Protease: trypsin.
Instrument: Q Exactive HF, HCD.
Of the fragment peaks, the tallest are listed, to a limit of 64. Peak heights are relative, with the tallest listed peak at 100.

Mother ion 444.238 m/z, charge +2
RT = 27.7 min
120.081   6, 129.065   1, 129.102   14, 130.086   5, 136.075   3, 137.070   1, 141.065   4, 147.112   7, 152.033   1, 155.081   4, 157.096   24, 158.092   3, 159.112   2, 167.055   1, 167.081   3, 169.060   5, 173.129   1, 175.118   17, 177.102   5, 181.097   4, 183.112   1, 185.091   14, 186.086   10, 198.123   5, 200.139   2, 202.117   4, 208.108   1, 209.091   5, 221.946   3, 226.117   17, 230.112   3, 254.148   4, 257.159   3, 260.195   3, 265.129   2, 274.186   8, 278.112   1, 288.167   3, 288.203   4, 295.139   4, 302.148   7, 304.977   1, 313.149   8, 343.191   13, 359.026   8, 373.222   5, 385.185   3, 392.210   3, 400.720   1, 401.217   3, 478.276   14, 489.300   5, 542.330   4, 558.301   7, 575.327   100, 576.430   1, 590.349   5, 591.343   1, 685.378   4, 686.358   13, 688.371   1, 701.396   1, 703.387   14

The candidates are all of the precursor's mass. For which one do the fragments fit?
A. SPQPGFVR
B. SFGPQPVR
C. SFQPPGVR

Answer: A

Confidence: very strong, 99%
Peak identities: immonium F 120.081 | int. PG 155.081 | a_2 157.096 | y_1-NH3 158.092 | b_2-H2O 167.081 | y_1 175.118 | b_2 185.091 | int. PQ-CO 198.123 | int. PQ 226.117 | y_2-NH3 257.159 | y_2 274.186 | y_5++ 288.167 | b_3-H2O 295.139 | int. PGF 302.148 | b_3 313.149 | y_7-NH3++ 392.210 | y_7++ 400.720 | int. PGFV 401.217 | y_4 478.276 | y_5-NH3 558.301 | y_5 575.327 | y_6-NH3 686.358 | y_6 703.387